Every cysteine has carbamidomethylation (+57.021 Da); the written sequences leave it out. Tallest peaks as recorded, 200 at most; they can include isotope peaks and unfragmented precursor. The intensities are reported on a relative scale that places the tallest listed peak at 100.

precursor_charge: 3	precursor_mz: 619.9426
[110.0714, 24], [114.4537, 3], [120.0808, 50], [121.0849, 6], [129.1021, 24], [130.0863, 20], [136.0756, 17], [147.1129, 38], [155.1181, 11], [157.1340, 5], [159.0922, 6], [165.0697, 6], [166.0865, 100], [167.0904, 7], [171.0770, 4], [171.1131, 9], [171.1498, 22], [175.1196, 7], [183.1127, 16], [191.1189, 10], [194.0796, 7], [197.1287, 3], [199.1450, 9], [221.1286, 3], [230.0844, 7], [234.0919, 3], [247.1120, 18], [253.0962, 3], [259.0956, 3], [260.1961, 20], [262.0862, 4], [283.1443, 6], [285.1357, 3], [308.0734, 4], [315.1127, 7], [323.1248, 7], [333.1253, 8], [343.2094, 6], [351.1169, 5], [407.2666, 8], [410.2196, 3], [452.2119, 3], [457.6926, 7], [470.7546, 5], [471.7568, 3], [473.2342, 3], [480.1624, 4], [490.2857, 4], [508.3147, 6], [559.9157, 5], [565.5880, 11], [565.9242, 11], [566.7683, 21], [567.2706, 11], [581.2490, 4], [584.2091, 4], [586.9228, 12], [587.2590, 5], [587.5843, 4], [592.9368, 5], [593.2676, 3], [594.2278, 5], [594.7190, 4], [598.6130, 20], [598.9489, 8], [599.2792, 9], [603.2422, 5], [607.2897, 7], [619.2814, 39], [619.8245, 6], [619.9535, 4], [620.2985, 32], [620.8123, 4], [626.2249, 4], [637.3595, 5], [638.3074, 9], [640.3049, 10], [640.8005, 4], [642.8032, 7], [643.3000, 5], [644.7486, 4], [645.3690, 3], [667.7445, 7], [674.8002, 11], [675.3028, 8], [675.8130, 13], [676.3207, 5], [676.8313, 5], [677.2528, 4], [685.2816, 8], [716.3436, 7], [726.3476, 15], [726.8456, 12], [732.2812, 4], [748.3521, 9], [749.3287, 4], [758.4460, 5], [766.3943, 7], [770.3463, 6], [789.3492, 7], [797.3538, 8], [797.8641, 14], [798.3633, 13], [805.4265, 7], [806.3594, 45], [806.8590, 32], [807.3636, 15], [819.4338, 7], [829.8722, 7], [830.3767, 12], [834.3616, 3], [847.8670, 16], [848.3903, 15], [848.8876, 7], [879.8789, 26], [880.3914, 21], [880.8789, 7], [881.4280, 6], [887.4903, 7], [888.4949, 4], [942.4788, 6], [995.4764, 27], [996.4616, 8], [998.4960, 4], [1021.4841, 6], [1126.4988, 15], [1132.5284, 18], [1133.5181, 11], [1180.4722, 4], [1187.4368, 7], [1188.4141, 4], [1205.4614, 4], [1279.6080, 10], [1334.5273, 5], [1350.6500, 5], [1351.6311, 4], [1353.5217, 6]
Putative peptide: VM[+15.9949]CTAFHDNEETFLK, probability 99%
Modifications: oxidation on M2; Calculated monoisotopic mass: 1856.8073 Da; Precursor mass error: -0.7 ppm; Matched intensity: 42%; Backbone bonds with an ion: 13 of 14; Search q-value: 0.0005; Stretches of unproven order: D8-N9
Fragment matches:
  110.0714 immonium H
  120.0808 immonium F
  121.0849 immonium F M+1
  129.1021 y1-H2O
  130.0863 y1-NH3
  147.1129 y1
  183.1127 b2-CH4SO
  247.1120 b2
  260.1961 y2
  315.1127 int. CTA-H2O
  333.1253 int. CTA
  407.2666 y3
  480.1624 int. M[+15.9949]CTA
  508.3147 y4
  566.7683 y9^2+
  567.2706 y9^2+ M+1
  586.9228 y14^3+
  587.2590 y14^3+ M+1
  598.6130 prec-CH4SO^3+
  598.9489 prec-CH4SO^3+ M+1
  599.2792 prec-CH4SO^3+ M+2
  637.3595 y5
  640.3049 y10^2+
  640.8005 y10^2+ M+1
  675.8130 y11^2+
  676.3207 y11^2+ M+1
  726.3476 y12^2+
  726.8456 y12^2+ M+1
  766.3943 y6
  797.3538 y13-H2O^2+
  806.3594 y13^2+
  806.8590 y13^2+ M+1
  807.3636 y13^2+ M+2
  879.8789 y14^2+
  995.4764 y8
  1132.5284 y9
  1279.6080 y10
  1350.6500 y11

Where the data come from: Sample: Homo sapiens. Recorded for this sample: material: skin. Cleaved with trypsin. Spectra were recorded on Orbitrap Exploris 480 using HCD fragmentation.